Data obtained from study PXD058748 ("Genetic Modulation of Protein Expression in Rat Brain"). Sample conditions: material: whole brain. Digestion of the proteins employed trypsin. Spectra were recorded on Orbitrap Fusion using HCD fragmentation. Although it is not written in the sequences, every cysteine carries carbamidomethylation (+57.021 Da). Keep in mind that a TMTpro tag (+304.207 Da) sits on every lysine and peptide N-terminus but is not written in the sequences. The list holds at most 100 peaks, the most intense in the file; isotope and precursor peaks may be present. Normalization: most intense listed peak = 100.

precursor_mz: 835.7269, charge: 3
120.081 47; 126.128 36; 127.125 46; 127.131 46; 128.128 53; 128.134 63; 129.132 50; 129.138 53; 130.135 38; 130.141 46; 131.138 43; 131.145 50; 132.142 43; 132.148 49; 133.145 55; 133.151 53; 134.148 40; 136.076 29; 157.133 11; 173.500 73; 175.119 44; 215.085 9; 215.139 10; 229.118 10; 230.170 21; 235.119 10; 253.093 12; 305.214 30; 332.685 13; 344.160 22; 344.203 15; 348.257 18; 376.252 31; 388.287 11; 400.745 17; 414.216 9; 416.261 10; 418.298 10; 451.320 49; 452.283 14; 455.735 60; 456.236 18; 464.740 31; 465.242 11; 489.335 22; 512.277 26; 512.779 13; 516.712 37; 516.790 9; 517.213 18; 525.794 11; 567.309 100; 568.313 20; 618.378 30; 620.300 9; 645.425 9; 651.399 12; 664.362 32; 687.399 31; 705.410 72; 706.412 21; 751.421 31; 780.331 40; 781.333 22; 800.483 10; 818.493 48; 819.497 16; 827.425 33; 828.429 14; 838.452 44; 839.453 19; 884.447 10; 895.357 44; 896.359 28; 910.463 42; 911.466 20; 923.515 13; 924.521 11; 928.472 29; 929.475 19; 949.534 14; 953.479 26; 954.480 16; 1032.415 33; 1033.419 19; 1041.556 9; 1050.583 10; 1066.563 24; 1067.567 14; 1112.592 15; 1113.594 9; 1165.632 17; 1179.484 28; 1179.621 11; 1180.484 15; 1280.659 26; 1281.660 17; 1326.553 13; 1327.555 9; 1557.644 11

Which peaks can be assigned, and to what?
705.410: b4; 128.134: reporter ion; 133.145: reporter ion; 128.128: reporter ion; 133.151: reporter ion; 129.138: reporter ion; 129.132: reporter ion; 131.145: reporter ion; 132.148: reporter ion; 818.493: b5; 120.081: Imm-F; 130.141: reporter ion; 127.125: reporter ion; 127.131: reporter ion; 895.357: y7; 175.119: y1; 132.142: reporter ion; 131.138: reporter ion; 780.331: y6; 134.148: reporter ion; 130.135: reporter ion; 516.712: y8^2; 126.128: reporter ion; 1032.415: y8; 376.252: b1; 687.399: b4-H2O; 305.214: whole tag; 618.378: b3; 1179.484: y9; 896.359: y7+i; 489.335: b2; 781.333: y6+i; 706.412: b4+i; 1033.419: y8+i; 348.257: a1; 517.213: y8^2+i; 819.497: b5+i; 1180.484: y9+i; 949.534: b6; 1326.553: y10; 1179.621: b8; 800.483: b5-H2O; 1050.583: b7; 620.300: y5; 1327.555: y10+i

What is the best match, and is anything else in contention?
  ALESLMTEFFHDCTTNER [almost certain]
Likely co-fragmented peptide: FDPYTLAIDVLDSPHTIQR (3+), giving 416.261: y3; 567.309: b2; 664.362: b3; 751.421: y6; 827.425: b4; 838.452: y7; 928.472: b5; 953.479: y8; 1041.556: b6; 1066.563: y9; 1112.592: b7; 1165.632: y10; 1280.659: y11